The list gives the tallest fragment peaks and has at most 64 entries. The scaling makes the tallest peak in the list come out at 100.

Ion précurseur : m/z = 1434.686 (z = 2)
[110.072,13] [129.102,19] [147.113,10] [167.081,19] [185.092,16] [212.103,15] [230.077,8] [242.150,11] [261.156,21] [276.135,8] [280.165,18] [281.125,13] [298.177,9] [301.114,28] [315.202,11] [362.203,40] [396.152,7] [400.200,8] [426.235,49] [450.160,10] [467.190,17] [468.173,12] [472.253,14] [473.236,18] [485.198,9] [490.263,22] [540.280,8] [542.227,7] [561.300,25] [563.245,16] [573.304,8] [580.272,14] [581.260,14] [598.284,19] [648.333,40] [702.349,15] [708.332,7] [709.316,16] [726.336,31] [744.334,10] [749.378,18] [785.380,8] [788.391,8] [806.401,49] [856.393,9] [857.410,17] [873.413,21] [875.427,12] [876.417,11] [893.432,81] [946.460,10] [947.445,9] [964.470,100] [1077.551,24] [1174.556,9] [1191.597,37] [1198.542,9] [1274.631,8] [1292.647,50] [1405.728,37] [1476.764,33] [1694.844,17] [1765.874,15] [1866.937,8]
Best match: ADNPSLQFETAW(diox)ALTNIASGTSAQTNK
ID confidence: fairly confident, 90%
Modified residues: dioxidation on W12; Chemical formula: C122H190N34O46; Calculated mass: 2867.3573 Da; Backbone bonds with an ion: 23 of 26; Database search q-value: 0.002; Species: Spodoptera frugiperda; Order taken from the database: A1-N3, P4-S5
Matched peaks:
147.113 y1 +K
261.156 y2 +N
362.203 y3 +T
490.263 y4 +Q
561.300 y5 +A
648.333 y6 +S
749.378 y7 +T
806.401 y8 +G
893.432 y9 +S
964.470 y10 +A
1077.551 y11 +I
1191.597 y12 +N
1292.647 y13 +T
1405.728 y14 +L
1476.764 y15 +A
1694.844 y16 +W(diox)
1765.874 y17 +A
1866.937 y18 +T
301.114 b3 +ADN
485.198 b5 +PS
598.284 b6 +L
726.336 b7 +Q
873.413 b8 +F
129.102 y1-H2O
472.253 y4-H2O
473.236 y4-NH3
788.391 y8-H2O
875.427 y9-H2O
946.460 y10-H2O
947.445 y10-NH3
1274.631 y13-H2O
467.190 b5-H2O
468.173 b5-NH3
580.272 b6-H2O
581.260 b6-NH3
708.332 b7-H2O
709.316 b7-NH3
856.393 b8-NH3
167.081 int(PS-H2O)
185.092 int(PS)
212.103 int(NP)
230.077 int(DN)
242.150 int(LQ)
276.135 int(QF)
280.165 int(PSL-H2O)
298.177 int(PSL)
426.235 int(PSLQ)
573.304 int(PSLQF)
702.349 int(PSLQFE)

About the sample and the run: Organisms in this study: Spodoptera frugiperda and Trichoplusia ni. Recorded for this sample: strain: Sf21; material: cells; extract: tryptic peptides, high pH reversed-phase prefractionated; method: MaxQuant Andromeda peak list, HCD FTMS. The proteins underwent trypsin digestion. Processing: isotope clusters collapsed and converted to charge 1; other peaks left as measured.